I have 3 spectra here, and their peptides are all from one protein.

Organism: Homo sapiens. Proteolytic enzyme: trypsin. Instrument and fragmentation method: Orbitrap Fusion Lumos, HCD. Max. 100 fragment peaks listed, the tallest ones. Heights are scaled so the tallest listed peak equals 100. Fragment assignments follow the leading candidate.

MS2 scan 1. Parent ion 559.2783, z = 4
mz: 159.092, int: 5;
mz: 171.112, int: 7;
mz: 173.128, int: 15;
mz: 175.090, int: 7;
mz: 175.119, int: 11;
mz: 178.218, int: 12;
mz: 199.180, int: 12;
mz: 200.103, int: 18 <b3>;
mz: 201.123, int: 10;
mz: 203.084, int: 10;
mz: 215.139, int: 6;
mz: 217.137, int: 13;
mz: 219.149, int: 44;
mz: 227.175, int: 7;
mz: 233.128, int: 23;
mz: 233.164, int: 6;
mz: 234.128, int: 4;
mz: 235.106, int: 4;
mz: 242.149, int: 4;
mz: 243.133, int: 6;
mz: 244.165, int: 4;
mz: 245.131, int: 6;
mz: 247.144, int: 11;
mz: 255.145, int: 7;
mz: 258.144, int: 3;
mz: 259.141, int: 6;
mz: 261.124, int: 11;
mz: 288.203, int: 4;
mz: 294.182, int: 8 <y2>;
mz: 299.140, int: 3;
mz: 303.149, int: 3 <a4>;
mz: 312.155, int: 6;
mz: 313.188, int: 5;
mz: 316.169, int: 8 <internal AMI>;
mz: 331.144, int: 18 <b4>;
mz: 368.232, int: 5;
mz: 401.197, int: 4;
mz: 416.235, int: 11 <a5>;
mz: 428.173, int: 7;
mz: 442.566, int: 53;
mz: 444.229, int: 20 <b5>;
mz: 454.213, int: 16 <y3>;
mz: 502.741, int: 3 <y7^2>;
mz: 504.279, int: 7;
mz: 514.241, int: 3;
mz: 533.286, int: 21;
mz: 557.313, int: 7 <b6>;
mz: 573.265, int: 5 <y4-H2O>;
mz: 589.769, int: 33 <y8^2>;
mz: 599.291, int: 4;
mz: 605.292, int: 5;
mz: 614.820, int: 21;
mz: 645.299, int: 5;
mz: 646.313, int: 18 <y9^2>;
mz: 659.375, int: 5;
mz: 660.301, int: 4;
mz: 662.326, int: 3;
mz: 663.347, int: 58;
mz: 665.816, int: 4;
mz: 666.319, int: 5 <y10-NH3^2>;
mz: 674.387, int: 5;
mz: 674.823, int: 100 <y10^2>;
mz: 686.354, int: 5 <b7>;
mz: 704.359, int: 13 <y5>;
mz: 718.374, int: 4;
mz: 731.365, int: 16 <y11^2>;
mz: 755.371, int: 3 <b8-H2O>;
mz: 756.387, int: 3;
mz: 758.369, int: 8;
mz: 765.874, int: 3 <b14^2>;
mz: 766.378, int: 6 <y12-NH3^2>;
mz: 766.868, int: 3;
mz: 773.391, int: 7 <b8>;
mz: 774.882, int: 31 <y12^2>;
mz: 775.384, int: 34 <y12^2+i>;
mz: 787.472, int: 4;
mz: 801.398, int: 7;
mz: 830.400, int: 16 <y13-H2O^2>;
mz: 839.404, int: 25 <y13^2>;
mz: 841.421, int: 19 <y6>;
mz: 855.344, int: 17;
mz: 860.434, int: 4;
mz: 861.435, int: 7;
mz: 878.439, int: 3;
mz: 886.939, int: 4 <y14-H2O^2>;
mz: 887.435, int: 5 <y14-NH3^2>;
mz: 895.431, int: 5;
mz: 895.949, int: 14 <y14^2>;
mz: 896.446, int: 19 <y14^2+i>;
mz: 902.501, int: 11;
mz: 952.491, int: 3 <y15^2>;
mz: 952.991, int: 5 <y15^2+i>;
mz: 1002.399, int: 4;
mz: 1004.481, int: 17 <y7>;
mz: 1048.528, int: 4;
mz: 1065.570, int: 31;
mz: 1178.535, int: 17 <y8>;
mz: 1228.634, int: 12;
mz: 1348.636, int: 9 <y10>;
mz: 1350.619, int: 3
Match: GAAMIIESLGLC(+71.04)YHLHC(+57.02)FK
Confidence: probable
Runners-up: n/a

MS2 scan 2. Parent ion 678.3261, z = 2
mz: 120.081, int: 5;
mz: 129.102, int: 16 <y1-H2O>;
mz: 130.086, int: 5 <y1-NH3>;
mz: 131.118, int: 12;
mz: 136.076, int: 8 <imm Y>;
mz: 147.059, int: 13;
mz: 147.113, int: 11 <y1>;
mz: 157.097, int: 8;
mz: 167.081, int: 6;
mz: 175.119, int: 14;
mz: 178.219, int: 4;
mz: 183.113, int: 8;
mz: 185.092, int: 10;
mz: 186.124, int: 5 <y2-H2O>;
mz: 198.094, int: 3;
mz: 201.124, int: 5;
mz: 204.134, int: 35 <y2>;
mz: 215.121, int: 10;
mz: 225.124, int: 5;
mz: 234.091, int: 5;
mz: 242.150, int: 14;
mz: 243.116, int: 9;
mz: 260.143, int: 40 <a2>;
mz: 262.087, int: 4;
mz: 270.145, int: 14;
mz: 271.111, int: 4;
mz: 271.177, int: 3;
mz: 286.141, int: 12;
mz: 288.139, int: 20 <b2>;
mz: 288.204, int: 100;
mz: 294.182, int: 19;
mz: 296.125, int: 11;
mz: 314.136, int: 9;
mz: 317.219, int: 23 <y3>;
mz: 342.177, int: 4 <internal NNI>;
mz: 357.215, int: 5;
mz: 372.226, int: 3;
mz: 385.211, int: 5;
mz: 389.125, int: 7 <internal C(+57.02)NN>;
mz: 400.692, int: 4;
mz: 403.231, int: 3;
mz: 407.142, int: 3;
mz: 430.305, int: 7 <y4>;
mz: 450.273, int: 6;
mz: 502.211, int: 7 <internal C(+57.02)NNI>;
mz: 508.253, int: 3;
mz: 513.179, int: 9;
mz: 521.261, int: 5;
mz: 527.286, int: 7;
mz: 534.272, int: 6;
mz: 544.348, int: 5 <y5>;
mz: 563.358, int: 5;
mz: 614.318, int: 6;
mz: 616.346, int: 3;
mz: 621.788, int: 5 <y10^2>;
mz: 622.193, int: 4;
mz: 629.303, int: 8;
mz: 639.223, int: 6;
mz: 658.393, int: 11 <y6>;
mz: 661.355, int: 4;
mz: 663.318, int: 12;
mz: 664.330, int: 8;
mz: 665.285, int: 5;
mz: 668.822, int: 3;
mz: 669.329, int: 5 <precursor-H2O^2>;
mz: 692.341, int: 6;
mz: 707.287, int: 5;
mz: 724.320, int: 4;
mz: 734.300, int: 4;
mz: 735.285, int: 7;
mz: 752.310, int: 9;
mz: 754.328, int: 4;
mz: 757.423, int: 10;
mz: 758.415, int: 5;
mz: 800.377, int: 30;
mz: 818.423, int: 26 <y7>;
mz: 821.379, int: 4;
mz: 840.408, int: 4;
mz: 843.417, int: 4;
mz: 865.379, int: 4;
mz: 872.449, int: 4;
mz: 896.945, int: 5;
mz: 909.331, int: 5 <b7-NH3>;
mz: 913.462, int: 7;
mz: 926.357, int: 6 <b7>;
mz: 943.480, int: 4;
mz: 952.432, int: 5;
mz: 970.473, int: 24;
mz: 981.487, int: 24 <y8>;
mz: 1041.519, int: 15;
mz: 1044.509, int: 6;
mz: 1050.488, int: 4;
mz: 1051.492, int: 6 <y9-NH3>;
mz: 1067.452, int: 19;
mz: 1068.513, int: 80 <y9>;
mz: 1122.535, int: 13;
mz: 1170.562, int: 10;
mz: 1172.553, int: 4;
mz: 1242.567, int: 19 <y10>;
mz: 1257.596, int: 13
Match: IC(+71.04)SYC(+57.02)NNILGK
Confidence: probable
Runners-up: n/a

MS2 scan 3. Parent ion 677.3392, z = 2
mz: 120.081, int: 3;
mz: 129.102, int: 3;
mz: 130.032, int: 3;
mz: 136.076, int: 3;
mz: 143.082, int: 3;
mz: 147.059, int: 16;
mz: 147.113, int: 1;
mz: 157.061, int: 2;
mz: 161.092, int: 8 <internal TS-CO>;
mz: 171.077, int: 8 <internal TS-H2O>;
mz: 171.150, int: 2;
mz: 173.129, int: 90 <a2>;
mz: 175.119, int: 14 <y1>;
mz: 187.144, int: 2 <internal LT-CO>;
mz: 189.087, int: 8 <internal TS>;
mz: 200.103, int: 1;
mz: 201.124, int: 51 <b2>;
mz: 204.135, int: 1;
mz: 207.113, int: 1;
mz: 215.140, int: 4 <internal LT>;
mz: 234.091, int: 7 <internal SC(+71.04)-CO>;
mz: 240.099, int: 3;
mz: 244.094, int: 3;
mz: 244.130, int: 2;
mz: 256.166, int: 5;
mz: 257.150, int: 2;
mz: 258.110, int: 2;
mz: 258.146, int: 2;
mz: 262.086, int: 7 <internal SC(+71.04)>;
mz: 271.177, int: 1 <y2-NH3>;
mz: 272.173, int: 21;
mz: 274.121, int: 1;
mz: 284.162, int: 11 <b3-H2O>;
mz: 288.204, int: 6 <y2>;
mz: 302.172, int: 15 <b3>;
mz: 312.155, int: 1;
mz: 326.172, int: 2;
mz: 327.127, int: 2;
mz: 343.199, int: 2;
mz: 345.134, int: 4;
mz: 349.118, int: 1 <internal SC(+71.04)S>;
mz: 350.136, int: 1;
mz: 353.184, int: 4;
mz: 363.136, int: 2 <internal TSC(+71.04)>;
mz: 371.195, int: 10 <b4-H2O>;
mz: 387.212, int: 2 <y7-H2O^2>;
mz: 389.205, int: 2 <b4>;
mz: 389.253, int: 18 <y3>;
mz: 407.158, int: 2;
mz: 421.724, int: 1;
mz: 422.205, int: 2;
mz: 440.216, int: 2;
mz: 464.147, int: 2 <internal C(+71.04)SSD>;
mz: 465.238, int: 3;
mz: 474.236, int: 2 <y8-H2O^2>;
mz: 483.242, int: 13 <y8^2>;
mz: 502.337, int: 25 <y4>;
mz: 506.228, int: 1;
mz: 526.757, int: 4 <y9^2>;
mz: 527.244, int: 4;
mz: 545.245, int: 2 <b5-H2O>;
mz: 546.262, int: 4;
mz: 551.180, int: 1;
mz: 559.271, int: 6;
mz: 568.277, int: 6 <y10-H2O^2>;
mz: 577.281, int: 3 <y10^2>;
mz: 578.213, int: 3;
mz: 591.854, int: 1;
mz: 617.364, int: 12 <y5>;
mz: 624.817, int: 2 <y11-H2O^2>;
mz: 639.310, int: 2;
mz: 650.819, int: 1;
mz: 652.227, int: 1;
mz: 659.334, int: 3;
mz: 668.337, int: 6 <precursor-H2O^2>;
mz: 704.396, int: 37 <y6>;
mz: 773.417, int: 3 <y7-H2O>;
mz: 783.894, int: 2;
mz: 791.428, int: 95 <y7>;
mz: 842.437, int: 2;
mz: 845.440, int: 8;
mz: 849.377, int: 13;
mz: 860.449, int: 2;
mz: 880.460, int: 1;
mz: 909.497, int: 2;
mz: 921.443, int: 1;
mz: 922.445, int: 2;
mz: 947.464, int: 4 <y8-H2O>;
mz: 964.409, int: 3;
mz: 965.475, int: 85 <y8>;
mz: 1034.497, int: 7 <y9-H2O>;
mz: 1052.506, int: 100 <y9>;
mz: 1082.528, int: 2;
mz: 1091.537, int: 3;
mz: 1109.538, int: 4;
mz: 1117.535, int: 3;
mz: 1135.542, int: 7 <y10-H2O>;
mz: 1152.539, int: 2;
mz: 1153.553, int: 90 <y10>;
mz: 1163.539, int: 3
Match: SLTSC(+71.04)SSDITLR
Confidence: probable
Runners-up: n/a

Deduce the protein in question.
LIM domain only protein 7 (LMO7, Q8WWI1).